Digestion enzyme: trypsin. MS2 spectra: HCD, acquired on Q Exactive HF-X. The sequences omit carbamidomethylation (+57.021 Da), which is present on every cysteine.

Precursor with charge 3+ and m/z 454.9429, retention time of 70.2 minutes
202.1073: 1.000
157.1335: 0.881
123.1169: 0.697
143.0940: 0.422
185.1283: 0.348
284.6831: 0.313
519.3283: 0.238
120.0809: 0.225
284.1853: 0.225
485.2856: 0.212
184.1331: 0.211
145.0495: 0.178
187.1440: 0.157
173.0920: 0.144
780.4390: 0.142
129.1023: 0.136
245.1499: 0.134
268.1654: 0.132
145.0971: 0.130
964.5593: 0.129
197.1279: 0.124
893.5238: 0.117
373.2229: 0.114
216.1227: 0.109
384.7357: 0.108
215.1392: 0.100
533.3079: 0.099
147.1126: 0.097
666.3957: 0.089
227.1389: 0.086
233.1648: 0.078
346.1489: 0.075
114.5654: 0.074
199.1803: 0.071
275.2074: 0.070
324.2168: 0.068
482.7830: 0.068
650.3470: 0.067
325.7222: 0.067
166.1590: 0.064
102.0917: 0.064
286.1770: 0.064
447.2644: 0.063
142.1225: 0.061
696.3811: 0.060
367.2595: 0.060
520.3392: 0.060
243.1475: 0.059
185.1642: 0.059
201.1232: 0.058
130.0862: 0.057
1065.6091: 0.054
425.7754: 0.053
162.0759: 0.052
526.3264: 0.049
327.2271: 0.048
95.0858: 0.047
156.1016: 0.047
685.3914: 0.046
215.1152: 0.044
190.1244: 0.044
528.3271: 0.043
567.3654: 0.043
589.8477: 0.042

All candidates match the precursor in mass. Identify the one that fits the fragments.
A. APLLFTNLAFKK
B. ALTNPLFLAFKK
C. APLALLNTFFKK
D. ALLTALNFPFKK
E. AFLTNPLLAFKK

ALLTALNFPFKK, candidate D.

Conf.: 0.99
Fragment ions: 157.1335 a2+; 185.1283 b2+; 519.3283 y4+; 120.0809 immonium F; 780.4390 y6+; 129.1023 y1-H2O+; 268.1654 LTA-H2O internal; 964.5593 y8+; 893.5238 y7+; 373.2229 PFK internal; 533.3079 y9++; 147.1126 y1+; 666.3957 y5+; 275.2074 y2+; 482.7830 y8++; 286.1770 LTA internal; 447.2644 y7++; 130.0862 y1-NH3+; 1065.6091 y9+; 589.8477 y10++